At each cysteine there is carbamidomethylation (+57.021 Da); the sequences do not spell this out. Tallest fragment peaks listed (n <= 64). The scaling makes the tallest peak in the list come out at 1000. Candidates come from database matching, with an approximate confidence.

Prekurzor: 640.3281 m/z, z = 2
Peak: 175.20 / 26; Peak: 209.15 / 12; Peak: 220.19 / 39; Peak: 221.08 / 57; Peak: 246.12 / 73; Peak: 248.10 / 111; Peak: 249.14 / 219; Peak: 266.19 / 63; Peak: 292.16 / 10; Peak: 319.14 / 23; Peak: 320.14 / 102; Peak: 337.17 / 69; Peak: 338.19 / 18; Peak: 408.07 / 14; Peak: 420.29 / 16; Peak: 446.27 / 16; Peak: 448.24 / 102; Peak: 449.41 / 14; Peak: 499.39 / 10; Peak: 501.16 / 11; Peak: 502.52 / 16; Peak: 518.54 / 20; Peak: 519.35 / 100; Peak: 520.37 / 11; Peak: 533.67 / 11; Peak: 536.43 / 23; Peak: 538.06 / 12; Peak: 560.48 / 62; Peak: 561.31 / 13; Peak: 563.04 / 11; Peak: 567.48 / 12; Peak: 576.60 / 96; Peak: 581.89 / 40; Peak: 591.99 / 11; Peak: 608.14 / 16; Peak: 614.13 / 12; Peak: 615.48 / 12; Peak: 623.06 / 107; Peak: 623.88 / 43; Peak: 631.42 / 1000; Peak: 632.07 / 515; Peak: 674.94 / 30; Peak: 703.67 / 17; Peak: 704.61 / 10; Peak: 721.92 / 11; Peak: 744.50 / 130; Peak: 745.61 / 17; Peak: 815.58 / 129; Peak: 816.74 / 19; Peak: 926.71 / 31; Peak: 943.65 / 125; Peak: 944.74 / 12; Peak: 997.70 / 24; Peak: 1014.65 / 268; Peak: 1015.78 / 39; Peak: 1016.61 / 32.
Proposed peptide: QHAQALANAEAR - 99%
Modifications: none; Formula: C52H86N20O18; Precursor mass error: -1.0 ppm; Matched intensity: 48%; Bonds covered: 8 of 11; Residues whose order the peaks leave open: L6-A7, N8-E10
Peaks accounted for: y1 175.20, y2 246.12, y5 560.48, y7 744.50, y8 815.58, y9 943.65, y10 1014.65, y11 2+ 576.60, b2 266.19, b3 337.17, b5 536.43, y9-NH3 926.71, y10-NH3 997.70, b2-H2O 248.10, b2-NH3 249.14, b3-H2O 319.14, b3-NH3 320.14, b4-NH3 448.24, b5-H2O 518.54, b5-NH3 519.35, b4-NH3 13C 449.41, b5-NH3 13C 520.37, y5 13C 561.31, y7 13C 745.61, y8 13C 816.74, y9 13C 944.74, y10 13C 1015.78

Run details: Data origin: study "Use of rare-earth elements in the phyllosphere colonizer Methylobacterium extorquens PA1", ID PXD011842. Sample organism: Methylorubrum extorquens PA1. Sample details: strain: PA1; material: bacterial cells. enzyme=trypsin. The instrument was Orbitrap Fusion, and the fragmentation method was HCD. Fragment tolerance: 0.5 m/z.